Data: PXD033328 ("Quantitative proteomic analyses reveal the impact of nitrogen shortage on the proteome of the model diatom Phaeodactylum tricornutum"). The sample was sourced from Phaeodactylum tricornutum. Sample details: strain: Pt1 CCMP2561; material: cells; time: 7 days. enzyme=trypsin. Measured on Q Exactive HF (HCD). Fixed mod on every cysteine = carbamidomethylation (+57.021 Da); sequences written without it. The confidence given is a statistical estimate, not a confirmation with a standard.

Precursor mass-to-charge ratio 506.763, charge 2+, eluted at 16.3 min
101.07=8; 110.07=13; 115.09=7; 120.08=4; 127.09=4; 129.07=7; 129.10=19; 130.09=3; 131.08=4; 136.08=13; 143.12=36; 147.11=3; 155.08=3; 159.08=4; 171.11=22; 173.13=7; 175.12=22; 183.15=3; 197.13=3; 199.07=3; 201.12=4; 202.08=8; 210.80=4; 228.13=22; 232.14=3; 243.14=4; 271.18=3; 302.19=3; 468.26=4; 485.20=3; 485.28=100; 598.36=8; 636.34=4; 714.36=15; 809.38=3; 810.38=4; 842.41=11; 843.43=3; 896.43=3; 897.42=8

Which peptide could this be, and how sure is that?
#1 GLGAGGDPGVGR [99%]

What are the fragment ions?
101.07 is internal GA-CO, 127.09 is internal PG-CO, 129.07 is internal GA, 143.12 is a2, 155.08 is internal PG, 171.11 is b2, 175.12 is y1, 228.13 is b3, 232.14 is y2, 468.26 is y5-NH3, 485.28 is y5, 714.36 is y8, 842.41 is y10

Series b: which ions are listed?
b2 and b3.

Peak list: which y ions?
y1, y2, y5, y8 and y10.

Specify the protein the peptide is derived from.
Cell division protein FtsZ (PHATRDRAFT_56595, B7G5F6), residues 127 to 138.